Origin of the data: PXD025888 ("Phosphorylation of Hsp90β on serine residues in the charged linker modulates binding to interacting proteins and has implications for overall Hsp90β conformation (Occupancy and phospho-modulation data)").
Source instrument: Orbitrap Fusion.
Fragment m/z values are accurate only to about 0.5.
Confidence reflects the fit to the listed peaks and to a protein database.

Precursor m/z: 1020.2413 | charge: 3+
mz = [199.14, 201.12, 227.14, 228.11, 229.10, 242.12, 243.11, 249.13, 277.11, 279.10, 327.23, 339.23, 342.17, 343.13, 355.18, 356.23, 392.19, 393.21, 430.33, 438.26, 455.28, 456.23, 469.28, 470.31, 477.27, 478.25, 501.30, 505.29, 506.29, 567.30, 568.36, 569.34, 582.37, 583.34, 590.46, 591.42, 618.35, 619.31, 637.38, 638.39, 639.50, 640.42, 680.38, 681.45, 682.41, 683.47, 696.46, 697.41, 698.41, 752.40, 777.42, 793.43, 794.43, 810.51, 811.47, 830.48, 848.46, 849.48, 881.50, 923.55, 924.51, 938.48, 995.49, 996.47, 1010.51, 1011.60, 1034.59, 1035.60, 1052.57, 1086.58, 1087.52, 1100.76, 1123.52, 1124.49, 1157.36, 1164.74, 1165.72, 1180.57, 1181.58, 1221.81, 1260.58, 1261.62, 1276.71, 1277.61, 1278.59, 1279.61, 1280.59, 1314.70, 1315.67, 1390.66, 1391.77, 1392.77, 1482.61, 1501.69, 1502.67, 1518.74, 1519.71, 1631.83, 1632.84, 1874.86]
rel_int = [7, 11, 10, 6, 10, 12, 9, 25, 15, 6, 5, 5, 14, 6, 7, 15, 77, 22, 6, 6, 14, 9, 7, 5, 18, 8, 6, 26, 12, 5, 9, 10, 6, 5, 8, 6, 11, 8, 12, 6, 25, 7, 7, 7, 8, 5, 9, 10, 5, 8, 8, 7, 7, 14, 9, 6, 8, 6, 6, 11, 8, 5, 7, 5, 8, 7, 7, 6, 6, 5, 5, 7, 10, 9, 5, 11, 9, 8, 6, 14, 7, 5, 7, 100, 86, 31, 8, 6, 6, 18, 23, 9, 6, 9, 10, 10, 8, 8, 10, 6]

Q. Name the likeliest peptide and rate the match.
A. LYDIILQNLVELLQLPGLEEDK(+8)AFQK(+8)
Confidence: 99%
Could also be: none

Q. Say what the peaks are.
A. 1277.61 y_11, 1278.59 y_11 M+1, 392.19 b_3, 505.29 b_4, 639.50 y_11^2, 249.13 a_2, 1391.77 y_24^2, 393.21 b_3 M+1, 477.27 a_4, 1390.66 y_12, 277.11 b_2, 637.38 y_5, 1164.74 y_20^2, 618.35 b_5, 1123.52 y_9, 1518.74 y_13, 1519.71 y_13 M+1, 752.40 y_6, 1180.57 y_10, 1631.83 y_14, 1010.51 y_8, 1100.76 y_19^2, 1034.59 y_18-H2O^2, 1260.58 y_11-NH3, 881.50 y_7, 501.30 y_4, 1314.70 b_11, 638.39 y_5 M+1, 1181.58 y_10 M+1, 1261.62 y_11-NH3 M+1, 1086.58 b_9

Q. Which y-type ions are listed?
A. y4, y5, y6, y7, y8, y9, y10, y11, y12, y13, y14, y19, y20 and y24.

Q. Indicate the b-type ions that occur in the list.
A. b2, b3, b4, b5, b9 and b11.

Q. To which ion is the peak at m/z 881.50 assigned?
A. The ion observed at m/z 881.50 is y_7. It represents the last 7 residues (EDKAFQK), charge 1+.